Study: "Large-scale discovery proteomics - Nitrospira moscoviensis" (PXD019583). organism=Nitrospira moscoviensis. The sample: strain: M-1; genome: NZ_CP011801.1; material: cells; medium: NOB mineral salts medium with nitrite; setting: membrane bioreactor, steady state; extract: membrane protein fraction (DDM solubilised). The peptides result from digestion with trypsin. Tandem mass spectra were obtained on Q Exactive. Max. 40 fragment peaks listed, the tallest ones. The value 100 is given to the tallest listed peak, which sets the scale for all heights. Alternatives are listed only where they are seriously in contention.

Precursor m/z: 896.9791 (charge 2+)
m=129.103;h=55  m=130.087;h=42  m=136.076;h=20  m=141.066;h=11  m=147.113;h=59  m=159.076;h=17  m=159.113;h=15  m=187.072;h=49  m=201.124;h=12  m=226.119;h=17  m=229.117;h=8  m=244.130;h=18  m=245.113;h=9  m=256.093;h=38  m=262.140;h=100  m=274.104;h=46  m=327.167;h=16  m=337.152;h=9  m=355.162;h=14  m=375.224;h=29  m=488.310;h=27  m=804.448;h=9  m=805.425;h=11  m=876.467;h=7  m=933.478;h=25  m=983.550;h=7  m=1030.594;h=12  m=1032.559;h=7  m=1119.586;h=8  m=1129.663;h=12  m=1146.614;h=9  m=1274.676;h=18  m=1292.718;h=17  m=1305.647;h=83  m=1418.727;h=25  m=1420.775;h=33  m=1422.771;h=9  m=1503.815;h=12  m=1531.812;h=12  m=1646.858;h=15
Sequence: GESVGAYVARSLDIIDK (confidence 0.99)
PTMs: none | Chemical formula: C78H129N21O27 | Bond coverage: 10 of 16 | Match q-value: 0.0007 | Precursor neutral mass: 1791.944 Da
What each peak is:
m=129.103;h=55(y1-H2O)  m=130.087;h=42(y1-NH3)  m=136.076;h=20(Y immonium)  m=141.066;h=11(?)  m=147.113;h=59(y1)  m=159.076;h=17(a2)  m=159.113;h=15(?)  m=187.072;h=49(b2)  m=201.124;h=12(SL internal)  m=226.119;h=17(?)  m=229.117;h=8(LD internal)  m=244.130;h=18(y2-H2O)  m=245.113;h=9(y2-NH3)  m=256.093;h=38(b3-H2O)  m=262.140;h=100(y2)  m=274.104;h=46(b3)  m=327.167;h=16(?)  m=337.152;h=9(?)  m=355.162;h=14(b4-H2O)  m=375.224;h=29(y3)  m=488.310;h=27(y4)  m=804.448;h=9(?)  m=805.425;h=11(?)  m=876.467;h=7(?)  m=933.478;h=25(?)  m=983.550;h=7(?)  m=1030.594;h=12(y9)  m=1032.559;h=7(?)  m=1119.586;h=8(?)  m=1129.663;h=12(y10)  m=1146.614;h=9(?)  m=1274.676;h=18(?)  m=1292.718;h=17(y11)  m=1305.647;h=83(b13)  m=1418.727;h=25(b14)  m=1420.775;h=33(y13)  m=1422.771;h=9(?)  m=1503.815;h=12(a15)  m=1531.812;h=12(b15)  m=1646.858;h=15(b16)